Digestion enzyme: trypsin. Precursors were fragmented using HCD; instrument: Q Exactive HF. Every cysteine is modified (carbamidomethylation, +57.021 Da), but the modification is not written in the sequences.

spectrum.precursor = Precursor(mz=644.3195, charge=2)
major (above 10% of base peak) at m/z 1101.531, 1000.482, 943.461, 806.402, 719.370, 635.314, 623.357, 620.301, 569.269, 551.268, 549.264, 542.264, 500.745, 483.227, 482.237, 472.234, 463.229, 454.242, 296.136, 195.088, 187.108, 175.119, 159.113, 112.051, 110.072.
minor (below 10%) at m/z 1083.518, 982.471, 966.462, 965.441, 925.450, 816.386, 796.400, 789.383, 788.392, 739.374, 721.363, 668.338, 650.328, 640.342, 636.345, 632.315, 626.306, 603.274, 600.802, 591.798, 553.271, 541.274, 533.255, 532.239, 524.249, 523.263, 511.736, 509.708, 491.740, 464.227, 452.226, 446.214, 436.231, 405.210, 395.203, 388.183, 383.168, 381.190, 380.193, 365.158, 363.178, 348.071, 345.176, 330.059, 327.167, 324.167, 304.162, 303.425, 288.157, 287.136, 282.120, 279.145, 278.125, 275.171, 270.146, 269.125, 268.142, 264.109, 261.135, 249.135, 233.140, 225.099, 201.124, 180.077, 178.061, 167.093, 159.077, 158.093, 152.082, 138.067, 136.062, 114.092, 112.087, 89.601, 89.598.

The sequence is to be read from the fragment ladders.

Precursor (2+) at m/z 644.3195: neutral mass 1286.624 Da.

Start at 19.018 (water plus a proton) and follow the y series from the C-terminus:
y1 175.119: +156.101 = R
y2 304.162: +129.043 = E
y3 405.210: +101.048 = T
y5 549.264: +144.054 = a gap that may be G + S (this step gives no order)
y6 620.301: +71.037 = A
y7 719.370: +99.069 = V
y8 806.402: +87.032 = S
y9 943.461: +137.059 = H
y10 1000.482: +57.021 = G
y11 1101.531: +101.049 = T
Step from the last y ion to MH+: 186.10 = a gap that may be S + V (this step gives no order)

b ladder, read from the N-terminal end, beginning with a proton (1.007):
b2 187.108: +186.101 = a gap that may be S + V (this step gives no order)
b3 288.157: +101.049 = T
b4 345.176: +57.019 = G
b5 482.237: +137.061 = H
b6 569.269: +87.032 = S
b7 668.338: +99.069 = V
b8 739.374: +71.036 = A
b9 796.400: +57.026 = G

Given the precursor mass, the b ion at 796.400 and the y ion at 405.210 break bonds that are 87.03 apart: S

What the steps support is [186.101]TGHSVAGSTER; they leave the rest open.

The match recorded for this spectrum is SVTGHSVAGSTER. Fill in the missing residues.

The gap of 186.101 is SV, calculated 186.100.
Peptide mass: 1286.621 Da (calculated).

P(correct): 0.99
Explained peaks: y8 806.402, y6 620.301, a2 159.113, y7 719.370, y11(2+) 551.268, imm H 110.072, y9(2+) 472.234, b2 187.108, p-18(2+) 635.314, y11 1101.531, y1 175.119, y5 549.264, y9-18(2+) 463.229, a5 454.242, y10 1000.482, y11-18(2+) 542.264, y9 943.461, b5 482.237, int. GH 195.088, int. TGH 296.136, b6 569.269, y10(2+) 500.745, b5-18 464.227, int. TGHS 383.168, int. HS 225.099, b7-18 650.328, y10-18(2+) 491.740, int. GH-28 167.093, y8-18 788.392, y12(2+) 600.802, int. GHS 282.120, b8 739.374, b3 288.157, b4-18 327.167, b7 668.338, int. GHS-18 264.109, y3 405.210, y11-18 1083.518, a6 541.274, y1-17 158.093, int. TGH-18 278.125, b3-18 270.146, imm R-17 112.087, y2-17 287.136, y2 304.162, y9-18 925.450, y3-17 388.183, b11-18 966.462, a7 640.342, b4 345.176, int. VT 201.124, int. HSV 324.167, int. GHSV 381.190, y6-17 603.274, y10-18 982.471, y12-18(2+) 591.798, int. VTGH 395.203, b9 796.400, b8-18 721.363, y5-17 532.239, int. TG 159.077